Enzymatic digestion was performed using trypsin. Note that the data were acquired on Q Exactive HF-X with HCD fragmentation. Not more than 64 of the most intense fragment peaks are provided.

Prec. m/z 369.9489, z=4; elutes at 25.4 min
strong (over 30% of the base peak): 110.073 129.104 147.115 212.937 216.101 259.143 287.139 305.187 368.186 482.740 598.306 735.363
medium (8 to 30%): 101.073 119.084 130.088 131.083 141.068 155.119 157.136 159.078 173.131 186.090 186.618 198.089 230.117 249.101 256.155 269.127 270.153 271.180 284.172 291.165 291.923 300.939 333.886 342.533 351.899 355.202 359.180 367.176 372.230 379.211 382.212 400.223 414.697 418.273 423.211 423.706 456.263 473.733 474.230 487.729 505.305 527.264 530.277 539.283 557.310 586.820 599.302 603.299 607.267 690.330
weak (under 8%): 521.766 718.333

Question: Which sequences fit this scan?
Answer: TGGAILTQHAENHK
Confidence: secure

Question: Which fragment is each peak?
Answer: 147.115 [y1], 284.172 [y2], 527.264 [y4], 598.306 [y5], 735.363 [y6], 368.186 [y6^2], 482.740 [y8^2], 539.283 [y9^2], 159.078 [b2], 216.101 [b3], 287.139 [b4], 400.223 [b5], 129.104 [y1-H2O], 130.088 [y1-NH3], 718.333 [y6-NH3], 359.180 [y6-H2O^2], 423.211 [y7-H2O^2], 423.706 [y7-NH3^2], 473.733 [y8-H2O^2], 474.230 [y8-NH3^2], 530.277 [y9-H2O^2], 586.820 [y10-H2O^2], 141.068 [b2-H2O], 198.089 [b3-H2O], 269.127 [b4-H2O], 382.212 [b5-H2O], 131.083 [a2], 259.143 [a4], 372.230 [a5], 186.090 [internal GGA], 230.117 [internal TQ], 367.176 [internal TQH], 101.073 [imm(Q)], 110.073 [imm(H)]

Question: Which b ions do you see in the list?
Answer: b2, b3, b4 and b5.